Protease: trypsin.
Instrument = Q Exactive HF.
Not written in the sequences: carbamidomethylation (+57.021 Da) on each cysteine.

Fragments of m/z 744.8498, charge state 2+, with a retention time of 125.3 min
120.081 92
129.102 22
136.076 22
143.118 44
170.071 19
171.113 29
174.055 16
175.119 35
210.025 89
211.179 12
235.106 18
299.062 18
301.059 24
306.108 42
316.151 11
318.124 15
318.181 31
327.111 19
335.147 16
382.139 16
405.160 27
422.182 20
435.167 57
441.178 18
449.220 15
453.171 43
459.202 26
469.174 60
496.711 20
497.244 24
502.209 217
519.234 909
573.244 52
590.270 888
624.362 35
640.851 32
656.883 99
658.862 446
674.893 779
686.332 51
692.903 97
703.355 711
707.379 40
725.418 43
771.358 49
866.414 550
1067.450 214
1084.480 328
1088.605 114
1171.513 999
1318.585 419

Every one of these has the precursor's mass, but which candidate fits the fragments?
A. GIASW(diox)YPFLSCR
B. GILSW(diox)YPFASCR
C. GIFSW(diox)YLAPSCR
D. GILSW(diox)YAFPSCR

GIFSW(diox)YLAPSCR, labeled C. b and y ion matches: 5 for A, 5 for B, 12 for C and 6 for D.

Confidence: 90%
Ions assigned: 120.08 immonium F | 136.08 immonium Y | 143.12 a2 | 171.11 b2 | 175.12 y1 | 235.11 internal FS | 306.11 internal SW(diox) | 318.12 y2-NH3 | 318.18 b3 | 335.15 y2 | 382.14 internal W(diox)Y | 405.16 y3-NH3 | 422.18 y3 | 469.17 internal SW(diox)Y | 502.21 y4-NH3 | 519.23 y4 | 573.24 y5-NH3 | 590.27 y5 | 686.33 y6-NH3 | 703.36 y6 | 866.41 y7 | 1067.45 y8-NH3 | 1084.48 y8 | 1171.51 y9 | 1318.59 y10